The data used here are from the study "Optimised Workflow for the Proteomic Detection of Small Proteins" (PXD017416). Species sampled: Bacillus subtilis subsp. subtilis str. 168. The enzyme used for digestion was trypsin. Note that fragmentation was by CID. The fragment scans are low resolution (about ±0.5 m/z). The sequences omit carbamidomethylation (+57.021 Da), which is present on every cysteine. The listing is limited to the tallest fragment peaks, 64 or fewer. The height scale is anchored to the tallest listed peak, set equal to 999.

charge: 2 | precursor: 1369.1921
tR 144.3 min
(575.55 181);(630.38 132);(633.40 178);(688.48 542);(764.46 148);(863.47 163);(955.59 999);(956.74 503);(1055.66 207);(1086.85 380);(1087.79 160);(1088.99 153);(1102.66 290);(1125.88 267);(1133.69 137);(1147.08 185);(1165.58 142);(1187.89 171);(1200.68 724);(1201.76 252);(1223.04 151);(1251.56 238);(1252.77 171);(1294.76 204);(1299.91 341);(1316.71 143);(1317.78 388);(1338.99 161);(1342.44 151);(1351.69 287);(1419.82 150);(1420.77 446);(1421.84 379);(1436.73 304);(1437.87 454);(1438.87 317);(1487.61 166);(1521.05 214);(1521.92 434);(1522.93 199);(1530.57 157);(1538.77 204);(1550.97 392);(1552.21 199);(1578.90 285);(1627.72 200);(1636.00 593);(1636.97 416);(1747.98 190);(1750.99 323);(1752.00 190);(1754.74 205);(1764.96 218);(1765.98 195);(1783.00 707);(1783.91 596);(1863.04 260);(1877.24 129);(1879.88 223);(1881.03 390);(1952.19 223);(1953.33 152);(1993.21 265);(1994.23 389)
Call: IYVLQQLEDGGTGYNMPAVLELEGK (prob. 99%)
Chemical formula: C122H193N29O40S
Precursor error: +0.6 ppm
Bonds covered: 11 of 24
Observed mass: 2736.370 Da
Stretches of unproven order: I1-Q6, L7-E8, G13-Y14, P17-V19, E21-K25
What each peak is: 575.55 is y5; 688.48 is y6; 955.59 is y9; 1086.85 is y10; 1200.68 is y11; 1420.77 is y13; 1521.92 is y14; 1578.90 is y15; 1636.00 is y16; 1750.99 is y17; 1993.21 is y19; 1102.66 is b9; 1317.78 is b12; 1783.00 is b16; 1764.96 is b16-18; 1863.04 is b17-17 or y18-17; 1879.88 is y18 or b17; 956.74 is y9 isotope; 1087.79 is y10 isotope; 1201.76 is y11 isotope; 1421.84 is y13 isotope; 1522.93 is y14 isotope; 1636.97 is y16 isotope; 1752.00 is y17 isotope; 1783.91 is b16 isotope; 1994.23 is y19 isotope